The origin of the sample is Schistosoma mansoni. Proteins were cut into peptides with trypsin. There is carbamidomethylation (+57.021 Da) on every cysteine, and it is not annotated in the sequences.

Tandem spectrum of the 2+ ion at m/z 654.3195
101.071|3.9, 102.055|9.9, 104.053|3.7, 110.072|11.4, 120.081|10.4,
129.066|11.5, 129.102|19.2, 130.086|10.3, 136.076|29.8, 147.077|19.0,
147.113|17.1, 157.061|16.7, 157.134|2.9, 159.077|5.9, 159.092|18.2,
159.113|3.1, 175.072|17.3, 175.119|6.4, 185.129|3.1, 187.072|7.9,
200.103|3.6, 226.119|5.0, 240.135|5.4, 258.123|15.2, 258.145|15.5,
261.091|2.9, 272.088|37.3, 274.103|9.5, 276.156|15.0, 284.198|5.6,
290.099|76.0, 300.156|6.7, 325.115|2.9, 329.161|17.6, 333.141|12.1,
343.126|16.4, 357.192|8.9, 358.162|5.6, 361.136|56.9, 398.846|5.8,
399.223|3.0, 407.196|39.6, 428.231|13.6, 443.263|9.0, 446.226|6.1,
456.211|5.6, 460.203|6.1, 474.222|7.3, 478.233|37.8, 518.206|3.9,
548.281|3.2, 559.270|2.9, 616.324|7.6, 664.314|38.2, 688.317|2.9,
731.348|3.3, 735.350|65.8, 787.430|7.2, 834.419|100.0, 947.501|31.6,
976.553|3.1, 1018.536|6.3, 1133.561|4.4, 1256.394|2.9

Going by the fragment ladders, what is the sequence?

With m/z 654.3195 and charge 2+, the precursor has a neutral mass of 1306.624 Da.

Reading from the C-terminal end, the y series starts at water plus a proton (19.018):
y1 147.113: +128.095 = K
y2 276.156: +129.043 = E
y3 407.196: +131.040 = M
y4 478.233: +71.037 = A
y5 664.314: +186.081 = W
y6 735.350: +71.036 = A
y7 834.419: +99.069 = V
y8 947.501: +113.082 = L/I
y9 1018.536: +71.035 = A
y10 1133.561: +115.025 = D
Remainder from the last y ion to MH+: 174.07 = a mass that would fit S + S

b ions, from the N-terminus, starting at a proton (1.007):
b2 175.072: +174.065 = a mass that would fit S + S
b3 290.099: +115.027 = D
b4 361.136: +71.037 = A
b5 474.222: +113.086 = L/I

Combined: <gap 174.065>DALVAWAMEK. These steps give only the mass of each gap. Any L could be I.

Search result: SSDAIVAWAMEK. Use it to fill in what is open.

SS accounts for the 174.065 gap (calc. 174.064).
The whole peptide comes to 1306.623 Da, against 1306.624 measured.

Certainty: 99%
Fragment assignments:
y7 834.419
b3 290.099
y6 735.350
b4 361.136
y3 407.196
y5 664.314
y4 478.233
b3-H2O 272.088
y8 947.501
y1-H2O 129.102
a2 147.077
immonium W 159.092
internal AWA 329.161
b2 175.072
y1 147.113
b2-H2O 157.061
b4-H2O 343.126
y2-H2O 258.145
internal AW 258.123
y2 276.156
internal VAWA 428.231
a4 333.141
y1-NH3 130.086
immonium E 102.055
internal SDA 274.103
internal VAW 357.192
internal DA 187.072
b5 474.222
internal DAI 300.156
y9 1018.536
a5 446.226
internal AWAM 460.203
internal DA-CO 159.077
b5-H2O 456.211
internal AIV 284.198
y10 1133.561
internal WAME 518.206
immonium M 104.053
internal AI 185.129
internal DAIV 399.223
internal ME 261.091
internal AI-CO 157.134